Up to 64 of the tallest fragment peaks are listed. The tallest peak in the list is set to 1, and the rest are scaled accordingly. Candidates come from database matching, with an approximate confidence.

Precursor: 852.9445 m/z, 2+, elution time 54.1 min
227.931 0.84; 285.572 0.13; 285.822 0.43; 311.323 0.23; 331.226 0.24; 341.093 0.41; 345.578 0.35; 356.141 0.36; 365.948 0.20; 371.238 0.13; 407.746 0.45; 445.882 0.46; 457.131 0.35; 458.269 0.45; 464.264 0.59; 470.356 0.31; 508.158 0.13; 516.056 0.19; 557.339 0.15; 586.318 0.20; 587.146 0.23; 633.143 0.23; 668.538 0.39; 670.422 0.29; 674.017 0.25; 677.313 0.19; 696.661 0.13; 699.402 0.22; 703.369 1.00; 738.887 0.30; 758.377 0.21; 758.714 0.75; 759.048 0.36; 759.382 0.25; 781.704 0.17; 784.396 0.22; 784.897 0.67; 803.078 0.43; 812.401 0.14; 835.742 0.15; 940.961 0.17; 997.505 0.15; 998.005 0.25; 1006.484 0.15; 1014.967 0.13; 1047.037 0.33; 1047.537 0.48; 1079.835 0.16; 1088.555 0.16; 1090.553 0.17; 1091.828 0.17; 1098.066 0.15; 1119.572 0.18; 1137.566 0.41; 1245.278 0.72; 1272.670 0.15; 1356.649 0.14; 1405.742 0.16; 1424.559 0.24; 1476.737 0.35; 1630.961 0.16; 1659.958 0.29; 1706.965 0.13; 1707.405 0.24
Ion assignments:
y5: 586.318
y6 +L: 699.402
y12: 1405.742
y12²⁺: 703.369
b9: 1006.484
b10 +L: 1119.572
b13 +DNK: 1476.737
y8-H2O²⁺: 464.264
Peptide matches:
1. DLAPFESFVLDNKPL (0.50)
Precursor neutral mass: 1703.874 Da

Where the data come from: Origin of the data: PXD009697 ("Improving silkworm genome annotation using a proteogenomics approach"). Species: Bombyx mori. Proteogenomic reannotation of the silkworm genome using about 9.8 million mass spectra pooled from earlier proteomics analyses of many silkworm tissues (silk glands, gonads, head, brain, endocrine glands, hemolymph, fat body, embryo) of domestic silkworm and posterior silk gland of wild silkworm. Spectra were searched to find new genes, splice variants and corrected gene models. Digested with trypsin. The spectra were recorded on LTQ Orbitrap.